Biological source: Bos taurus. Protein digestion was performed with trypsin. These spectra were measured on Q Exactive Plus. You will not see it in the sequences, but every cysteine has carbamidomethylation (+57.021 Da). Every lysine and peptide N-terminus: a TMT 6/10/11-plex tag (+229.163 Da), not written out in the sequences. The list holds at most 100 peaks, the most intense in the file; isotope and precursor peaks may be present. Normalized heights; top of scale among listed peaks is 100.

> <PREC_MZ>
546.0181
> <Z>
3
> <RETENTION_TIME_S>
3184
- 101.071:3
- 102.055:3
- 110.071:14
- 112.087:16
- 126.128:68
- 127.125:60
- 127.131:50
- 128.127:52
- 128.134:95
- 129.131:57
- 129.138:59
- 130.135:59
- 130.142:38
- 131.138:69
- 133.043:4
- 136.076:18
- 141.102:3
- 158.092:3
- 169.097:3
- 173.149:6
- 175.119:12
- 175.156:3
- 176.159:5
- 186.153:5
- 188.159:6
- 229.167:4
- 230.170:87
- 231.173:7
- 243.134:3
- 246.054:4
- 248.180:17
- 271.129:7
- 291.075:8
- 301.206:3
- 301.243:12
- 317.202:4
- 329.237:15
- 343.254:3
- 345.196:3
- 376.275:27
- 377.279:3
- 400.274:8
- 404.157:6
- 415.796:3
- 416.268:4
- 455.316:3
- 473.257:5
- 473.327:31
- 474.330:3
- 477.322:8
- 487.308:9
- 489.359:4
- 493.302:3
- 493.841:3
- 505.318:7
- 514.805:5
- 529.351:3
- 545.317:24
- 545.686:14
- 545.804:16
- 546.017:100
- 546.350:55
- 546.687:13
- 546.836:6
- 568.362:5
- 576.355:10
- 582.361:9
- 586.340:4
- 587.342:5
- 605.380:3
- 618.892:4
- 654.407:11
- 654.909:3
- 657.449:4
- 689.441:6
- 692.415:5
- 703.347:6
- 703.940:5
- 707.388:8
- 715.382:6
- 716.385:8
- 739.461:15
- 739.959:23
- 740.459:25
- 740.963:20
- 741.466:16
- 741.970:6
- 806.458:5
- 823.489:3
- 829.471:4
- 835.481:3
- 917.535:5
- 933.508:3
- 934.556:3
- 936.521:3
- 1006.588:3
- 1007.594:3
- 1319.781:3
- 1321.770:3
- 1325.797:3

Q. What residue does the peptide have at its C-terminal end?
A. Lysine, i.e. K.

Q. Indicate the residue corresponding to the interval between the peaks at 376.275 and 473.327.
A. A residue mass of 97.053, that of proline (P), matches the observed gap of 97.052.

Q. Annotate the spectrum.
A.
ion	m/z
precursor^3	546.02
reporter	128.13
intact tag	230.17
reporter	131.14
reporter	126.13
reporter	127.13
reporter	130.14
reporter	129.14
reporter	129.13
precursor^3 13C	546.35
reporter	128.13
reporter	127.13
reporter	130.14
y2	473.33
y1	376.28
imm. Y	136.08
b1	329.24
precursor^3 13C2	546.69
a1	301.24
y8^2	654.41
b3	487.31
b7^2	582.36
b5	707.39
b2	400.27
intact tag 13C	231.17
b6	806.46
y7^2	618.89
y5^2	493.84
y2 13C	474.33
y8^2 13C	654.91
y2-H2O	455.32
y1 13C	377.28
y3^2	415.80

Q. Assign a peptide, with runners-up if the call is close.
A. VASYGVKPK - 0.99

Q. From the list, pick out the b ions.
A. b1, b2, b3, b5, b6 and b7.

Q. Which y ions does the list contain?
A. y1, y2, y3, y5, y7 and y8.

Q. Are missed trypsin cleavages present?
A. Missed cleavages: none.

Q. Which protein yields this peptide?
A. Complement factor B (CFB, P81187), residues 300 to 308.